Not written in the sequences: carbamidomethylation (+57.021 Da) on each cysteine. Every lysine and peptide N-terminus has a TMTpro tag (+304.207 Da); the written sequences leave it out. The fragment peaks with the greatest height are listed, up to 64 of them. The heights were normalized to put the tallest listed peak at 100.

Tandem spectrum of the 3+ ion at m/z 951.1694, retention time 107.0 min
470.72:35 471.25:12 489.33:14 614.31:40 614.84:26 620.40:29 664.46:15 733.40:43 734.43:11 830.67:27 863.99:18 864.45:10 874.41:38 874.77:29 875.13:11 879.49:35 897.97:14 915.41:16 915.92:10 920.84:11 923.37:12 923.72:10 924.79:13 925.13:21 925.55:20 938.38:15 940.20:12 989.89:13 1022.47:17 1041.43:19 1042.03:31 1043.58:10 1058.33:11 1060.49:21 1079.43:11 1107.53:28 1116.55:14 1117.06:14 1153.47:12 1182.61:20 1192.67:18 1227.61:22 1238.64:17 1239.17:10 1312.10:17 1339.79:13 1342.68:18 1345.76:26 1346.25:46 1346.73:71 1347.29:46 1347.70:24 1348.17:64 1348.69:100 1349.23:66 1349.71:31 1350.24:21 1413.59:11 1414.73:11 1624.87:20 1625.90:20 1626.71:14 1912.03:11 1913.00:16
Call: ALMLCEGLFVADATDFEGRK
Est. probability: 0.99
Mods: only the fixed ones; Precursor error: -1.5 ppm; Share of listed intensity explained: 31%; Cleavages seen: 13 of 19; Measured neutral mass: 2850.486 Da; Order not fixed by the main ion series: C5-E6, A13-D15, F16-E17, G18-K20
Peak identities:
m/z 470.72: y5++
m/z 489.33: b2
m/z 614.31: y8++
m/z 620.40: b3
m/z 664.46: y3
m/z 733.40: b4
m/z 734.43: b4 isotope
m/z 830.67: y12++
m/z 915.41: y14++
m/z 1022.47: b6
m/z 1060.49: y16++
m/z 1079.43: b7
m/z 1116.55: y17++
m/z 1192.67: b8
m/z 1227.61: y8
m/z 1238.64: y19++
m/z 1339.79: b9
m/z 1342.68: y9
m/z 1413.59: y10
m/z 1414.73: y10 isotope
m/z 1624.87: b12
m/z 1625.90: b12 isotope
m/z 1912.03: b15

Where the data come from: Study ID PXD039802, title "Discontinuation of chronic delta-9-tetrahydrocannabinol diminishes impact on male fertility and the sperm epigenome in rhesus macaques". Organism: Macaca mulatta. The sample: run type: fraction series; material: seminal fluid; mixed conditions: pre-THC, moderate THC, heavy THC and post-discontinuation samples plus pooled reference. Protein digestion was performed with trypsin. The instrument in this experiment was Orbitrap Fusion. Fragments were measured at unit resolution, so match them within 0.5 m/z.